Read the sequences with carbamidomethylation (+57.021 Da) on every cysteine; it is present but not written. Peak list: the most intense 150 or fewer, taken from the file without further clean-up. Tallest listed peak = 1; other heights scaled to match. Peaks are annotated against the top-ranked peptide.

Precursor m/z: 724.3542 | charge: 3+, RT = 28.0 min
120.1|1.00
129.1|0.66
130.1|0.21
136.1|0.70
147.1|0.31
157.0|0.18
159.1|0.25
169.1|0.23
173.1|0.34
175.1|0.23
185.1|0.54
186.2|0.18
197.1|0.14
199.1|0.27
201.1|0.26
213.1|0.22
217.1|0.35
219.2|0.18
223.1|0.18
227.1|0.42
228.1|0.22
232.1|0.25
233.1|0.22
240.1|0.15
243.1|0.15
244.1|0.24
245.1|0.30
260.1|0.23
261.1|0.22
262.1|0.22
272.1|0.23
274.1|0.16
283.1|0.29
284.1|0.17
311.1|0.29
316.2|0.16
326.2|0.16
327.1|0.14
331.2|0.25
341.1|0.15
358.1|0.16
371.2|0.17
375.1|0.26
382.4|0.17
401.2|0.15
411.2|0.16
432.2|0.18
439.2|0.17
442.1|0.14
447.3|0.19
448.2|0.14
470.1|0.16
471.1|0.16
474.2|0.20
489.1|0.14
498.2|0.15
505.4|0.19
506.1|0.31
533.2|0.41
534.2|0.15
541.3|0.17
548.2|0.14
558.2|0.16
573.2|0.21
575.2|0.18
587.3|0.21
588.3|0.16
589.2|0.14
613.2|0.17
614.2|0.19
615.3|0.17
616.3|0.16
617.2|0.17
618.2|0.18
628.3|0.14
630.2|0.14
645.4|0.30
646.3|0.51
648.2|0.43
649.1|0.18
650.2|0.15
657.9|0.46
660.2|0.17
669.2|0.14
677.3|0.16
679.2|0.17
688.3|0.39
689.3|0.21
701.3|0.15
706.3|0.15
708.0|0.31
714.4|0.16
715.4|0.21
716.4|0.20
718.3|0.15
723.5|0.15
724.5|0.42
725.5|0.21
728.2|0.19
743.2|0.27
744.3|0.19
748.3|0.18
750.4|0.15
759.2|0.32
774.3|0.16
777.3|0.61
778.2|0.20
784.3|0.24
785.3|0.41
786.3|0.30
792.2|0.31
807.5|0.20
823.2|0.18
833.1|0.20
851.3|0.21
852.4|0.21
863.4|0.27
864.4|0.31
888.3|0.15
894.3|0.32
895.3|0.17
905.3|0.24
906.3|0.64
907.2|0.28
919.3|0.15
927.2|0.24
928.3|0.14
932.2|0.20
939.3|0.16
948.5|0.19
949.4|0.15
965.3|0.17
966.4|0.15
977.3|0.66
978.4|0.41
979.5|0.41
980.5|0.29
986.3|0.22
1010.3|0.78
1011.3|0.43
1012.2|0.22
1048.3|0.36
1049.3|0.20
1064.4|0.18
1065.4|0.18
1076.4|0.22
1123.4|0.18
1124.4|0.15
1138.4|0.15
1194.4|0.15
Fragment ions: 120.1 = immonium F; 129.1 = b2^2; 157.0 = y1-18; 175.1 = y1; 432.2 = y4; 470.1 = b7^2; 489.1 = y9^2; 506.1 = b8^2; 533.2 = y5; 534.2 = y5 M+1; 630.2 = y6-18; 648.2 = y6; 649.1 = y6 M+1; 679.2 = b5; 777.3 = y7; 778.2 = y7 M+1; 792.2 = b6; 888.3 = y8-18; 906.3 = y8; 907.2 = y8 M+1; 939.3 = b7; 977.3 = y9; 978.4 = y9 M+1; 1010.3 = b8; 1011.3 = b8 M+1; 1048.3 = y10; 1049.3 = y10 M+1; 1123.4 = b9; 1124.4 = b9 M+1
Sequence: KQFCDLFALAAEEDTTVGR
Estimated probability: 99%
Modifications: only the fixed ones
Precursor mass error: +2.0 ppm
Share of listed intensity explained: 27%
Protein: Integrator complex subunit 3 (IntS3, Q7PLS8)
Position in protein: 985-1003
Species: Drosophila melanogaster
Measured neutral mass: 2170.041 Da
Residues the ladder does not order: K1-Q2, F3-D5, T16-G18

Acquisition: The study covers Drosophila melanogaster and Homo sapiens. The sample: strain: S2. Digestion enzyme: trypsin. The data come from Orbitrap Fusion. Fragments were measured at unit resolution, so match them within 0.5 m/z.